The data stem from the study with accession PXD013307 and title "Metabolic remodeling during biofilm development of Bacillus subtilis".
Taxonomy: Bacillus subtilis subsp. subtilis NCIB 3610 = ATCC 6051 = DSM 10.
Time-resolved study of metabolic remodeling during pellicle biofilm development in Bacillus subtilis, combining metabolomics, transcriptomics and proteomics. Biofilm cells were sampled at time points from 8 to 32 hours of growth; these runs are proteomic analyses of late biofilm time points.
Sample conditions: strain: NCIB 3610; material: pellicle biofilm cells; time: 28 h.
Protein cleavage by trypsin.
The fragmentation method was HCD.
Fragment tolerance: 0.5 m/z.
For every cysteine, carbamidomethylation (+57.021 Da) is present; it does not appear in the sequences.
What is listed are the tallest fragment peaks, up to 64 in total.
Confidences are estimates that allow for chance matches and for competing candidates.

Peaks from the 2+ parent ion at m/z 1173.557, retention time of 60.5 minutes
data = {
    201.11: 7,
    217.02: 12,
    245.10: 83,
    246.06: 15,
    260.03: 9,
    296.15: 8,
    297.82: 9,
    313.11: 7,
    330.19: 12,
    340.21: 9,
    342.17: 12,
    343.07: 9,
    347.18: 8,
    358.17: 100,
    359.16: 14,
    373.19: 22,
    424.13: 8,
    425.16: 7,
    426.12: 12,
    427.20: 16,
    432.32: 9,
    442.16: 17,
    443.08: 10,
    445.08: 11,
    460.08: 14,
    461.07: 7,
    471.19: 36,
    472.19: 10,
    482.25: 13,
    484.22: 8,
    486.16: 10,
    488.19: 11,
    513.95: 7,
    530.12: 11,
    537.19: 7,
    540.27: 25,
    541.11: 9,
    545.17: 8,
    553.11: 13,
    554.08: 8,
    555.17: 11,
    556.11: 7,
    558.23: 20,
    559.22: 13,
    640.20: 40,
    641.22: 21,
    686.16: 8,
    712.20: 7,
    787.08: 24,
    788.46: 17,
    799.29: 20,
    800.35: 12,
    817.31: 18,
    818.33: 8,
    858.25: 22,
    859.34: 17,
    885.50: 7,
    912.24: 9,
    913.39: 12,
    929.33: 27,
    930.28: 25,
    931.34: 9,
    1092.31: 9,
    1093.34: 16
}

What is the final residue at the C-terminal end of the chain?
Arginine, i.e. R.

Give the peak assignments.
[(482.25, "y3"), (553.11, "y4"), (640.20, "y5"), (787.08, "y6"), (858.25, "y7"), (929.33, "y8"), (1092.31, "y9"), (245.10, "b2"), (358.17, "b3"), (471.19, "b4"), (558.23, "b5"), (817.31, "b8"), (340.21, "b3-H2O"), (540.27, "b5-H2O"), (712.20, "b7-H2O"), (799.29, "b8-H2O"), (217.02, "a2"), (330.19, "a3"), (530.12, "a5"), (912.24, "b9-H2O or y8-NH3"), (359.16, "b3 isotope"), (472.19, "b4 isotope"), (541.11, "b5-H2O isotope"), (641.22, "y5 isotope"), (800.35, "b8-H2O isotope"), (818.33, "b8 isotope")]

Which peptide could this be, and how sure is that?
DEILSGDSLPINYAAFSACFR (high)

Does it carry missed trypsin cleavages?
Missed sites: 0.